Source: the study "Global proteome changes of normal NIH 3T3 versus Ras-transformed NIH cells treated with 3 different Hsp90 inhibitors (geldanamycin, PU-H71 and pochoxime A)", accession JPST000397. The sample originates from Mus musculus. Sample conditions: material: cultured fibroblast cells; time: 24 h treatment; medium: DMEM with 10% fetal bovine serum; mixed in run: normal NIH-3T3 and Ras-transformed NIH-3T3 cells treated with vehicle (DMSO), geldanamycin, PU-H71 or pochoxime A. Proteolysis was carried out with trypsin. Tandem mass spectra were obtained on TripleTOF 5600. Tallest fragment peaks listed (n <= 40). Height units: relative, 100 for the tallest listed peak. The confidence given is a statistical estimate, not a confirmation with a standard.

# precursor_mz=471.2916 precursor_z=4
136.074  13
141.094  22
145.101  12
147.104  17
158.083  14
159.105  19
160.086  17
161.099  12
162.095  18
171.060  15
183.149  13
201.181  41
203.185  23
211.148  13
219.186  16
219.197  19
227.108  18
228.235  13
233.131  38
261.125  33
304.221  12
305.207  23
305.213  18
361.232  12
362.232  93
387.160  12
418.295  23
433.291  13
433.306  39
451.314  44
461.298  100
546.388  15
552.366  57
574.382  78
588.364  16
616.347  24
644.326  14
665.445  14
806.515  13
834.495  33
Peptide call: (itraq8)-GVLPYVGNLITK(itraq8)
Confidence: very high
Modifications: an iTRAQ 8-plex tag on the N-terminus and an iTRAQ 8-plex tag on K12 | Molecular formula: C74[13C]14H148N20[15N]2O22 | Calculated mass: 1881.1549 Da | Intensity explained: 48% | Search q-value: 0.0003
Fragment ions: 136.074: imm. Y, 305.213: whole tag, 362.232: b1, 433.306: a2, 451.314: y1, 461.298: b2, 546.388: a3, 552.366: y2, 574.382: b3, 665.445: y3, 834.495: b5